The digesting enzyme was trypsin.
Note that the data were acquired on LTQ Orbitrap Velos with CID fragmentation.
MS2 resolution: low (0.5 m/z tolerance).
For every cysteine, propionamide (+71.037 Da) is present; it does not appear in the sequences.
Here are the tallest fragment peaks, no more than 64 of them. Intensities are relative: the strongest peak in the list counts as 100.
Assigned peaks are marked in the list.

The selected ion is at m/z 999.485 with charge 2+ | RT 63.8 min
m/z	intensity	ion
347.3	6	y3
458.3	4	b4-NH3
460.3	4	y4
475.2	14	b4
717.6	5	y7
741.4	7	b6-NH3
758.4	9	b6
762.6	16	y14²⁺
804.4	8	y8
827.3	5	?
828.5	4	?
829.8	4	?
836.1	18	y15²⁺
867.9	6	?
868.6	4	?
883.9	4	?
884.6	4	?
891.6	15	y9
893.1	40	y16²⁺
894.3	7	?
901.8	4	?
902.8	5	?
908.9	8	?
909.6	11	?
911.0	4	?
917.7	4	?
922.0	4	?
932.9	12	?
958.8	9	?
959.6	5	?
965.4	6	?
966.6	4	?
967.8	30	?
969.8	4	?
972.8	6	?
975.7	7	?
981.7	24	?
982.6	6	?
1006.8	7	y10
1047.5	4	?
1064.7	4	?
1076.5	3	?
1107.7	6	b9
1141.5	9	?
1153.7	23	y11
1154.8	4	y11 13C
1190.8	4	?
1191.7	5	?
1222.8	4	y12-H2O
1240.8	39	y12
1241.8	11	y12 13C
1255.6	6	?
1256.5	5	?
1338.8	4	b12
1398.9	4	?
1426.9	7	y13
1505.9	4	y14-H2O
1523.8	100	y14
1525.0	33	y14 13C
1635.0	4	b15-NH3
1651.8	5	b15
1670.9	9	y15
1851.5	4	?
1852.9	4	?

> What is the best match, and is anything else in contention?
NVNM[+15.9949]PWSFDSSGSILTVK
Confidence: 99%
Next best: none

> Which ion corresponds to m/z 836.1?
m/z 836.1 is identified as y15²⁺, representing the last 15 residues (MPWSFDSSGSILTVK), charge 2+.

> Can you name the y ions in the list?
y3, y4, y7, y8, y9, y10, y11, y12, y13, y14, y15 and y16.

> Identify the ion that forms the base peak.
The m/z 1523.8 peak is y14, meaning the last 14 residues (PWSFDSSGSILTVK), charge 1+.